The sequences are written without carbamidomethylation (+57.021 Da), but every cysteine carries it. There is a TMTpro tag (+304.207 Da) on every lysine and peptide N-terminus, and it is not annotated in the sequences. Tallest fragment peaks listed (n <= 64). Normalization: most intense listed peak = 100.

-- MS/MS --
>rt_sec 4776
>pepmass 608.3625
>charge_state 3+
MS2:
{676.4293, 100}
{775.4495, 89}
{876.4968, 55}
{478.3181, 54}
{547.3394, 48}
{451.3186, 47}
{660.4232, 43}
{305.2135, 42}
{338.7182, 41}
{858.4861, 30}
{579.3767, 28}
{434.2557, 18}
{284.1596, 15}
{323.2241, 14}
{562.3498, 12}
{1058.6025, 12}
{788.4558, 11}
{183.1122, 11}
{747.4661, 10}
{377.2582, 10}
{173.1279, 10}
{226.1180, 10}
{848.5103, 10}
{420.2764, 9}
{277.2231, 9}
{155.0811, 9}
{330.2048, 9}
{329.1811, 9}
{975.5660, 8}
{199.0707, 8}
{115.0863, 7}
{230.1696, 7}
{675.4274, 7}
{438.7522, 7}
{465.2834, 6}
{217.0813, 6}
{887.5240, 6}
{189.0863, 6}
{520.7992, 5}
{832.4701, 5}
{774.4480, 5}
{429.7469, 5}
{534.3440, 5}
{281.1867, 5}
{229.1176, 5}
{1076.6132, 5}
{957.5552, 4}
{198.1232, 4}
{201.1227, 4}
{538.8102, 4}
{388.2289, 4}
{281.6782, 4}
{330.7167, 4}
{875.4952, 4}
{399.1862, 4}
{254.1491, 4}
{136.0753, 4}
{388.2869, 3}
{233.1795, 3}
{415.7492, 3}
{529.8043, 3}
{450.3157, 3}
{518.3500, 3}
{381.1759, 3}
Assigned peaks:
- int(TV-CO), 173.13
- int(TV-H2O), 183.11
- int(DT-CO), 189.09
- int(PQ-CO), 198.12
- int(DT-H2O), 199.07
- int(TV), 201.12
- int(DT), 217.08
- int(PQ), 226.12
- int(LD), 229.12
- y2-NH3^2+, 281.68
- whole tag, 305.21
- y3-NH3^2+, 330.20
- y3^2+, 338.72
- b1, 434.26
- y1, 451.32
- b2, 547.34
- y2-NH3, 562.35
- y2, 579.38
- b3, 660.42
- y3, 676.43
- y4, 747.47
- b4, 775.45
- y5, 848.51
- b5-H2O, 858.49
- b5, 876.50
- b6-H2O, 957.56
- b6, 975.57
- b7-H2O, 1058.60
- b7, 1076.61
Sequence: ELLDTVTAPQK (99%)
Calculated mass: 1822.0697 Da
Mass error: -2.2 ppm
Matched intensity: 72%
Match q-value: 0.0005
Observed mass: 1822.066 Da
Order taken from the database: none

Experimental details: Sample from Homo sapiens. Protease used: trypsin. MS instrument: Orbitrap Exploris 480 | fragmentation: HCD.